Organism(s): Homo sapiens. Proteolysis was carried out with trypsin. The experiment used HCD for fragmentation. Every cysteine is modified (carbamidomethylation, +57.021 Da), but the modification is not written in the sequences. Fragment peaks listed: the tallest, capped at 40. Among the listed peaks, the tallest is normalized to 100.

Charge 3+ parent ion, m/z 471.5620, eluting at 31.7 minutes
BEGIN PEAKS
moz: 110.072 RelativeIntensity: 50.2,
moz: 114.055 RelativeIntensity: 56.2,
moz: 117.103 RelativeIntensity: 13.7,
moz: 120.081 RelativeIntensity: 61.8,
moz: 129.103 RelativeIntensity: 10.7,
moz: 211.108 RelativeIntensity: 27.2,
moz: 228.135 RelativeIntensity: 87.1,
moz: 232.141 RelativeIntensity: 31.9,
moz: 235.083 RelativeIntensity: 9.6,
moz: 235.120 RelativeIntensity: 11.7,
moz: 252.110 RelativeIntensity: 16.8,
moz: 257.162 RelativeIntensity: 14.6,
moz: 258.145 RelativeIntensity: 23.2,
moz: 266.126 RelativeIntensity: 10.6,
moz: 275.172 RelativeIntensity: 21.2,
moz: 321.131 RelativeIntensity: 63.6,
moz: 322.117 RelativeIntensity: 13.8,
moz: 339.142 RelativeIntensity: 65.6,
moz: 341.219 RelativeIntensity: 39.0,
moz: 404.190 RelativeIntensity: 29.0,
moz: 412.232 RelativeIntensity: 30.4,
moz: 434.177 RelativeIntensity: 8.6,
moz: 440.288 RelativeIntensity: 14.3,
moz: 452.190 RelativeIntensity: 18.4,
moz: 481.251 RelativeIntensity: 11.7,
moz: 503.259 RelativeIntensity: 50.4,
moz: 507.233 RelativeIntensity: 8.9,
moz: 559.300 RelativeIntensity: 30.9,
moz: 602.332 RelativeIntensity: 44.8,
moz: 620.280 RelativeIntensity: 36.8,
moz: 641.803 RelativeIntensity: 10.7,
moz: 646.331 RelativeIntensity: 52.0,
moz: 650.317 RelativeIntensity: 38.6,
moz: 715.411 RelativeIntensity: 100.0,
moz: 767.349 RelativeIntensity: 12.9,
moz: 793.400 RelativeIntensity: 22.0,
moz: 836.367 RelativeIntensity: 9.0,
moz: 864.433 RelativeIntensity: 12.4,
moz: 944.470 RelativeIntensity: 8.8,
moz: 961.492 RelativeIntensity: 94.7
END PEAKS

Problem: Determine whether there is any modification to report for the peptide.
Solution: Yes; acetylation on the N-terminus.

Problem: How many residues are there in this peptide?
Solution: The peptide is 12 residues long.

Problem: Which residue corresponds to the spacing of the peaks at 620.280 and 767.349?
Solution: They sit 147.069 apart, and that matches phenylalanine (F) (residue mass 147.068).

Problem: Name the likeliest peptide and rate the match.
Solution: [Acetyl]-ASNHPAFSFHQK
Confidence: 99%

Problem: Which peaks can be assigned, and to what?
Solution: {"immonium H": 110.072, "b1": 114.055, "immonium F": 120.081, "y1-H2O": 129.103, "int. HP": 235.120, "int. NH": 252.110, "y2-H2O": 257.162, "y2-NH3": 258.145, "int. HQ": 266.126, "y2": 275.172, "int. SNH-H2O": 321.131, "int. SNH": 339.142, "y3": 412.232, "b4-H2O": 434.177, "b4": 452.190, "y8^2": 481.251, "y4": 559.300, "b6": 620.280, "y11-NH3^2": 641.803, "y5": 646.331, "y11^2": 650.317, "b7": 767.349, "y6": 793.400, "b8-H2O": 836.367, "y7": 864.433, "y8-NH3": 944.470, "y8": 961.492}

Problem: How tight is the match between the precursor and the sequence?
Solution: The calculated m/z is 471.5617, so the error is +0.6 ppm.

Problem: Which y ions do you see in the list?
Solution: y2, y3, y4, y5, y6, y7, y8 and y11.

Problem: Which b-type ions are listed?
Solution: b1, b4, b6 and b7.